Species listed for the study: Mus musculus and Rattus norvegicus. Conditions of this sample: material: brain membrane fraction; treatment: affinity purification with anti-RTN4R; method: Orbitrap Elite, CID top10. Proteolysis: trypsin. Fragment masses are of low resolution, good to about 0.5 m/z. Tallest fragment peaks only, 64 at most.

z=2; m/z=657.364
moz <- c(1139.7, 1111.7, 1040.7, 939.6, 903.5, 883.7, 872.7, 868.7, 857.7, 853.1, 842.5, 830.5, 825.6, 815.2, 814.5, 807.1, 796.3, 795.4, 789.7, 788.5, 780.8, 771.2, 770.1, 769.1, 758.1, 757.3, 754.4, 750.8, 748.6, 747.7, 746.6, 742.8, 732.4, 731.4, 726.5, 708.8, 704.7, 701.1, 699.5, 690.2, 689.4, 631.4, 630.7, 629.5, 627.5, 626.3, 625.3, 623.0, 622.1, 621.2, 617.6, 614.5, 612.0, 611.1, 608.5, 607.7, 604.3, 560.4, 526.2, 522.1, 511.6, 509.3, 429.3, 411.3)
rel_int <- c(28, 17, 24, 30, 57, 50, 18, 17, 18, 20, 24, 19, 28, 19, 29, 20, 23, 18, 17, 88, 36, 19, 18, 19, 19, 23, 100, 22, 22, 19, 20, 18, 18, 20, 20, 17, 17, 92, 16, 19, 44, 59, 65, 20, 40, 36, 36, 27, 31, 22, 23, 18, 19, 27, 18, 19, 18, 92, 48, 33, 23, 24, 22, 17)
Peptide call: [Formyl]-ILRDVEANTVR (prob. 0.70)
Explained peaks:
| m/z | ion |
|---|---|
| 754.4 | b6 |
| 560.4 | y5 |
| 788.5 | y7 |
| 903.5 | y8 |
| 526.2 | b4 |
| 689.4 | y6 |
| 625.3 | b5 |
| 939.6 | b8 |
| 825.6 | b7 |
| 1139.7 | b10 |
| 509.3 | b4-NH3 |
| 1040.7 | b9 |
| 411.3 | b3 |
| 789.7 | y7 13C |